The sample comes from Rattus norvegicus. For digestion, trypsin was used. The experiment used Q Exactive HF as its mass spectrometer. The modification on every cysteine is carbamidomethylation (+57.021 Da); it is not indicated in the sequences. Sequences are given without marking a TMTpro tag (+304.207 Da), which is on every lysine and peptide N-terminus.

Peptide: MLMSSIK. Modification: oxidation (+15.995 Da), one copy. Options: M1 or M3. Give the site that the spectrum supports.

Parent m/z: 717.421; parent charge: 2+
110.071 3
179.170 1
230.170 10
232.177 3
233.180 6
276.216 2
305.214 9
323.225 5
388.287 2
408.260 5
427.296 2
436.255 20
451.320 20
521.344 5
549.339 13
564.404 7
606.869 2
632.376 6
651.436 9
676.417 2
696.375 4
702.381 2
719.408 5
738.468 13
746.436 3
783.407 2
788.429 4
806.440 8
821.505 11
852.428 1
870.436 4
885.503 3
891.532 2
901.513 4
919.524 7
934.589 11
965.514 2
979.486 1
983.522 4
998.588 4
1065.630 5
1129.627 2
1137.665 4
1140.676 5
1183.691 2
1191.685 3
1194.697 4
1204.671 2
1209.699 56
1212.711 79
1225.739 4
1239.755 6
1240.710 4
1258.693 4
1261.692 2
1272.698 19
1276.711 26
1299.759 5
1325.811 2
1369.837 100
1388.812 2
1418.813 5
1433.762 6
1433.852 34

For b1 at 436.255, b2 at 549.339 and y6 at 998.588, M3 gives a match and placement on M1 gives none. The modified residue is M3: MLM[+15.9949]SSIK.

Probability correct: 0.99
What each peak is: {"451.32": "y1", "436.26": "b1", "738.47": "y4", "549.34": "b2", "821.51": "y5-CH4SO", "934.59": "y6-CH4SO", "305.21": "tag ion", "651.44": "y3", "806.44": "b5-CH4SO", "564.40": "y2", "919.52": "b6-CH4SO", "632.38": "b3-CH4SO", "408.26": "a1", "521.34": "a2", "719.41": "b4-CH4SO", "870.44": "b5", "696.38": "b3", "983.52": "b6", "998.59": "y6", "885.50": "y5", "783.41": "b4", "965.51": "b6-H2O", "852.43": "b5-H2O"}